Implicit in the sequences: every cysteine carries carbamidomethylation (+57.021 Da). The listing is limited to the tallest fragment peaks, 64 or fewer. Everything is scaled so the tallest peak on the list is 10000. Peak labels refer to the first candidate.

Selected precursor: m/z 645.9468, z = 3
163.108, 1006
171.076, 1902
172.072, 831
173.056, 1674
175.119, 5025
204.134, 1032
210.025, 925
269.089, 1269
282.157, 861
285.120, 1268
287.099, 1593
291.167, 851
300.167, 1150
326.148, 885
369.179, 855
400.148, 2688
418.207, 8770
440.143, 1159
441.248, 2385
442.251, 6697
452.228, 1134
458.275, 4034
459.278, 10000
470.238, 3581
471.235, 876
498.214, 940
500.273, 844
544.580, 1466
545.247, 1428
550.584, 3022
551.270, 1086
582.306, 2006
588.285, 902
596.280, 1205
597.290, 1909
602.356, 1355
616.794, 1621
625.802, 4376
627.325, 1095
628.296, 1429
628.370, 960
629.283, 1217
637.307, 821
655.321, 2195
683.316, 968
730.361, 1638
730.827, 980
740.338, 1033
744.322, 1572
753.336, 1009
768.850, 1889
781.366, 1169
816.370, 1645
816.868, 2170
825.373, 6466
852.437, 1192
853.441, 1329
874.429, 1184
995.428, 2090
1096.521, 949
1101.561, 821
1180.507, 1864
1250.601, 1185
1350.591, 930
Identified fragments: no assignments
Hits: unassigned
Measured neutral mass: 1934.819 Da

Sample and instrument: Source organism: Homo sapiens. Sample details: material: decellularized lung tissue. The digesting enzyme was trypsin. The spectra come from Orbitrap Fusion Lumos, and fragmentation was by HCD.